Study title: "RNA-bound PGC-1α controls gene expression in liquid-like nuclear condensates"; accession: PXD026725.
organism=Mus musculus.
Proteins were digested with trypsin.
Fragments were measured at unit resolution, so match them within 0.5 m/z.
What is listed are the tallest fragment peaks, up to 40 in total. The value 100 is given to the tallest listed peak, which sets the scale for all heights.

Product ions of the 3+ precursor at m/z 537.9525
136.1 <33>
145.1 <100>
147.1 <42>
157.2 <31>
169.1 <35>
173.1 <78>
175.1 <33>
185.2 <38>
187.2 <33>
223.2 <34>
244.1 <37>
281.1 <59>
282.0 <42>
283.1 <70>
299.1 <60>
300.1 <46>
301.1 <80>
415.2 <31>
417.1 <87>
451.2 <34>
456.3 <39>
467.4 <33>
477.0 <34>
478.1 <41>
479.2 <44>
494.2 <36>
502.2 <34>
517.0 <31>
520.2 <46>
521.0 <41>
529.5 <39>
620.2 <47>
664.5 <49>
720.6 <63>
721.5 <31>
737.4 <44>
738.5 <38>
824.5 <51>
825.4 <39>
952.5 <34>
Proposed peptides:
1) TALSSSLKSPYC(cam)GIK [0.99]
Modified residues: carbamidomethylation on C12; Chemical formula: C70H118N18O23S; Theoretical neutral mass: 1610.8338 Da; Error: +1.2 ppm; Intensity explained: 29%; Cleavages seen: 6 of 14; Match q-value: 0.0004; Source protein: Lipoyl amidotransferase LIPT1, mitochondrial (Lipt1, Q8VCM4); Location: 187-201; Species: Mus musculus; Order taken from the database: T1-A2, L3-S4, S5-L7, P10-I14
Interpreted peaks:
| m/z | ion |
|---|---|
| 147.1 | y1 |
| 737.4 | y6 |
| 824.5 | y7 |
| 952.5 | y8 |
| 477.0 | y8++ |
| 620.2 | y11++ |
| 720.6 | y13++ |
| 173.1 | b2 |
| 145.1 | a2 |
| 136.1 | immonium Y |